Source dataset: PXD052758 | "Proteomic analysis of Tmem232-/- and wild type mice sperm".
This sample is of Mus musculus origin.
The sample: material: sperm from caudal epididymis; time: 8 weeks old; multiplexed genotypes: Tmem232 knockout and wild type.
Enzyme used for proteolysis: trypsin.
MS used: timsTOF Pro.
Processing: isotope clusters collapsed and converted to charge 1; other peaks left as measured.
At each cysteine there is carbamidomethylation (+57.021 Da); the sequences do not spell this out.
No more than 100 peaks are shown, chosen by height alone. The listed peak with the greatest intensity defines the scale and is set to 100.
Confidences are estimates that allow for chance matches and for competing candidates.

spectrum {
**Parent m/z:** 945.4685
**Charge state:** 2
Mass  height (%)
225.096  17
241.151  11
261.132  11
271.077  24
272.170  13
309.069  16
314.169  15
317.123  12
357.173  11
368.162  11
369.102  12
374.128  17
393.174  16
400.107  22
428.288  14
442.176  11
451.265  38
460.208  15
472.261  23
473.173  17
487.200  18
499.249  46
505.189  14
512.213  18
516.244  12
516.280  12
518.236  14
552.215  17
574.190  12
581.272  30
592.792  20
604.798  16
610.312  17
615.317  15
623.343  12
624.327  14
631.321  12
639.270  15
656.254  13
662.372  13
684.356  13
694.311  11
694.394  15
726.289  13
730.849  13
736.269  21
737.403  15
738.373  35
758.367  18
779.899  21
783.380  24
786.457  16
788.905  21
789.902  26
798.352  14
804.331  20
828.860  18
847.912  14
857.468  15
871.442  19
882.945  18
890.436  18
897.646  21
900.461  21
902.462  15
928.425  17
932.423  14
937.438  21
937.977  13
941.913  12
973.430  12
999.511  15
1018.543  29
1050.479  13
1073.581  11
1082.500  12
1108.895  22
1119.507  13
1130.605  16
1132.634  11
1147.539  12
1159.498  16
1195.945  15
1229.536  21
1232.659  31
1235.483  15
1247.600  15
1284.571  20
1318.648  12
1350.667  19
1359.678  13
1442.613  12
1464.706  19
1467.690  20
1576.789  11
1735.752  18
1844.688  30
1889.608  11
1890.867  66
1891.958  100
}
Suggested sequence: LAENACTLADLTEGQVGK, probability 0.60
Precursor neutral mass: 1888.922 Da
Annotated peaks: [(499.249, "b5"), (1130.605, "y11"), (999.511, "y10-H2O"), (314.169, "b3"), (1576.789, "y15")]